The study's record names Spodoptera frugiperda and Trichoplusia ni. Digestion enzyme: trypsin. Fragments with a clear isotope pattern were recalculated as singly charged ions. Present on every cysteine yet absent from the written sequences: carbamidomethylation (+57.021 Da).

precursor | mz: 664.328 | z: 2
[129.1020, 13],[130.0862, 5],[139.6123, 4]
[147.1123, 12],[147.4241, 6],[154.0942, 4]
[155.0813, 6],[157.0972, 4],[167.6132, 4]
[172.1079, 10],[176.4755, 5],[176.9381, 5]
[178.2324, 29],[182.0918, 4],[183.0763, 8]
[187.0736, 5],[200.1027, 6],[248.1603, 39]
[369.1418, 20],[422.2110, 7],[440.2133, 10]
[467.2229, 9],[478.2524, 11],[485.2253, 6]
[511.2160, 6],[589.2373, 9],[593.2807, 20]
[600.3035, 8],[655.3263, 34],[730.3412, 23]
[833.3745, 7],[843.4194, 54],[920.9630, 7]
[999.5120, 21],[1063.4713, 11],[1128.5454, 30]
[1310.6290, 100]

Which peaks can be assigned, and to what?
[(843.42, "y7"), (248.16, "y2"), (655.33, "prec-18^2"), (1128.55, "y10"), (730.34, "y6"), (999.51, "y9"), (369.14, "b4-17"), (593.28, "y5"), (129.10, "y1-18"), (147.11, "y1"), (478.25, "y4"), (1063.47, "b10-17"), (172.11, "a2"), (467.22, "b5-18"), (183.08, "b2-17"), (600.30, "y11^2"), (422.21, "y7^2"), (833.37, "b8-17"), (200.10, "b2"), (130.09, "y1-17"), (157.10, "int. GV"), (182.09, "b2-18")]

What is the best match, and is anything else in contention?
QAEGVLHDTETK
Assignment confidence: almost certain, 99%
Other candidates: none close

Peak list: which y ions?
y1, y2, y4, y5, y6, y7, y9, y10 and y11.

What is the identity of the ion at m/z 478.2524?
Identity of m/z 478.2524: y4 - the last 4 residues (TETK), charge 1+.